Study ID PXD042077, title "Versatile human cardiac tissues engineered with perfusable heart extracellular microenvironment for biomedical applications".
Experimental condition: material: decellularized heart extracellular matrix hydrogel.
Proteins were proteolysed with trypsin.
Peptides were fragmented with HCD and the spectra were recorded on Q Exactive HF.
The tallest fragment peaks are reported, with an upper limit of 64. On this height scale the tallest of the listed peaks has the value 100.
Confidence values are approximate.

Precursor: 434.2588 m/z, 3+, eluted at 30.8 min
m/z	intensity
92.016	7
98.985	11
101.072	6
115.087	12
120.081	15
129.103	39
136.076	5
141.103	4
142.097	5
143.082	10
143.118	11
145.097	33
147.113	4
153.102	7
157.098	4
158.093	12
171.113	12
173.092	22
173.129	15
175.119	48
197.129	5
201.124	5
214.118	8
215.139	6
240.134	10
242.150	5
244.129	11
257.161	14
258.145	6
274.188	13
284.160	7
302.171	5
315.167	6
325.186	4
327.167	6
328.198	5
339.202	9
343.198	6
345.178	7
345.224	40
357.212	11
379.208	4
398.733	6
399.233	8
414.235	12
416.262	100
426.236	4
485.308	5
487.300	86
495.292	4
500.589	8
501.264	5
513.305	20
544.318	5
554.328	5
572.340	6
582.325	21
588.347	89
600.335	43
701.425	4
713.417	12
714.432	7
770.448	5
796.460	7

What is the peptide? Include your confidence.
KEVGVSITAAAVR
Assignment confidence: confident, 99%
Other possibilities: none in contention

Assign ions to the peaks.
y4: 416.262
y6: 588.347
y5: 487.300
y1: 175.119
b6: 600.335
y3: 345.224
int. VG-CO: 129.103
int. TA-CO: 145.097
int. TA: 173.092
b6-H2O: 582.325
b5: 513.305
int. SI-CO: 173.129
y2-NH3: 257.161
y2: 274.188
b7: 713.417
int. AV: 171.113
int. AA-CO: 115.087
b4: 414.235
y1-NH3: 158.093
int. GVS: 244.129
b3: 357.212
int. AV-CO: 143.118
int. AA: 143.082
b2-H2O: 240.134
b3-H2O: 339.202
y4-NH3: 399.233
int. AAA: 214.118
b8-H2O: 796.460
int. SIT-H2O: 284.160
int. IT: 215.139
b2: 258.145
a6: 572.340
int. VGVS: 343.198
int. TAAA: 315.167
b8-H2O^2: 398.733
int. SI: 201.124
a5: 485.308
int. SIT: 302.171
y3-NH3: 328.198
y8-H2O: 770.448
int. IT-H2O: 197.129
int. AAV: 242.150
y7: 701.425
b5-H2O: 495.292
int. VG: 157.098

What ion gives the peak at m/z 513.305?
m/z 513.305 is identified as b5, representing the first 5 residues (KEVGV), charge 1+.

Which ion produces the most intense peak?
The identity of the m/z 416.262 peak is y4: the last 4 residues (AAVR), charge 1+.